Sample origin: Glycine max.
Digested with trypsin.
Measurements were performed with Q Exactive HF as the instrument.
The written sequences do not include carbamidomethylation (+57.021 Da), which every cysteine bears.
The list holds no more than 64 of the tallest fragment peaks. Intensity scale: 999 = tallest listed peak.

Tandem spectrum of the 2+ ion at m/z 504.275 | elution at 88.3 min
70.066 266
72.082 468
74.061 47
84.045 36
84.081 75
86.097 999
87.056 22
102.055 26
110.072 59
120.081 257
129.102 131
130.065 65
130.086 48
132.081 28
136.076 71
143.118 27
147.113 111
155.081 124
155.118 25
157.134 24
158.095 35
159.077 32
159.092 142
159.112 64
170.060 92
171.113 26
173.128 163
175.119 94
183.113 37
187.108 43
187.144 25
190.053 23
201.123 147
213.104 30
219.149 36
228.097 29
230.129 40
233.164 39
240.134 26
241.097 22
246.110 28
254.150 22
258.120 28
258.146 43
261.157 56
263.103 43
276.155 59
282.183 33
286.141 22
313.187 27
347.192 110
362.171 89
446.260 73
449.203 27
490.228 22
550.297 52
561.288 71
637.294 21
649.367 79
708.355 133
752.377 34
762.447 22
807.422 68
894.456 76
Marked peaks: 147.113 [y1]; 276.155 [y2]; 347.192 [y3]; 446.260 [y4]; 561.288 [y5]; 708.355 [y6]; 807.422 [y7]; 894.456 [y8]; 201.123 [b2]; 129.102 [y1-H2O]; 130.086 [y1-NH3]; 258.146 [y2-H2O]; 183.113 [b2-H2O]; 282.183 [b3-H2O]; 173.128 [a2]; 143.118 [int. VA-CO]; 159.112 [int. SV-CO]; 171.113 [int. VA]; 187.108 [int. SV]; 263.103 [int. FD]; 286.141 [int. DVA]; 362.171 [int. VFD]; 449.203 [int. SVFD]; 72.082 [imm. V]; 84.045 [imm. E-H2O]; 84.081 [imm. K-NH3]; 86.097 [imm. L/I]; 102.055 [imm. E]; 120.081 [imm. F]
Top candidate: LSVFDVAEK
Estimated probability: 0.99
Elemental formula: C46H74N10O15
Theoretical neutral mass: 1006.5335 Da
Taxon: Glycine max